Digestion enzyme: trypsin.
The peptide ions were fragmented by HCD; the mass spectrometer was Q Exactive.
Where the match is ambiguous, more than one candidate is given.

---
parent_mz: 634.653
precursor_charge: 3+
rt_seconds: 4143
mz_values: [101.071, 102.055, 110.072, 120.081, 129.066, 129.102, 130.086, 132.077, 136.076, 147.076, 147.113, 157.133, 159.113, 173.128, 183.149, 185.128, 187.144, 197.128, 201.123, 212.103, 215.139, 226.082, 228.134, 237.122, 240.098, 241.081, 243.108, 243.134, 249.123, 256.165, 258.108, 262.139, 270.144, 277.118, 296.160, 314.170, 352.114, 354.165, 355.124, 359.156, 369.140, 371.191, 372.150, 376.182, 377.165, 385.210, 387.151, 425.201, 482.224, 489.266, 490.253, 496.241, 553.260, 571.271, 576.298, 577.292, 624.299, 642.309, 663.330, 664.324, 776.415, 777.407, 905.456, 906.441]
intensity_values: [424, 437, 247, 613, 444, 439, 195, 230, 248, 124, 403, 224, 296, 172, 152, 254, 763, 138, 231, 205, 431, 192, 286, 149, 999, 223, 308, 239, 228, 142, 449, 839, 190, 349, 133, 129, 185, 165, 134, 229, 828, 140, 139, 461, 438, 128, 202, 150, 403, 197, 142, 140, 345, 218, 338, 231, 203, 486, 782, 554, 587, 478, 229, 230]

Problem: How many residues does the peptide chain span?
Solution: Length: 17 residues.

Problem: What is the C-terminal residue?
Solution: Lysine, K.

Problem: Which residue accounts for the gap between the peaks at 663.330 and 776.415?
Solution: It works out to 113.085, which fits leucine or isoleucine (L/I) (residue mass 113.084).

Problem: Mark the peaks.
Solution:
y1	147.11
y2	262.14
y3	376.18
y4	489.27
y5	576.30
y6	663.33
y7	776.42
y8	905.46
b2	258.11
b3	387.15
b5	571.27
b6	642.31
y1-H2O	129.10
y1-NH3	130.09
b2-H2O	240.10
b2-NH3	241.08
b3-H2O	369.14
b4-H2O	482.22
b5-H2O	553.26
b6-H2O	624.30
a1	102.06
a3	359.16
int(LA-CO)	157.13
int(LS-CO)	173.13
int(LA)	185.13
int(LS)	201.12
int(EL-CO)	215.14
int(LN)	228.13
int(NQ)	243.11
int(EL)	243.13
int(LAA)	256.17
int(ELA-H2O)	296.16
int(ELA)	314.17
int(QEL)	371.19
int(NQE)	372.15
int(ELAA)	385.21
imm Q	101.07

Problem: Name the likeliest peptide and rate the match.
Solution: EQELAALNQELSSLNDK
Chance of being right: 0.99

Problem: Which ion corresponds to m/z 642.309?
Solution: The peak at m/z 642.309 is b6: the first 6 residues (EQELAA), charge 1+.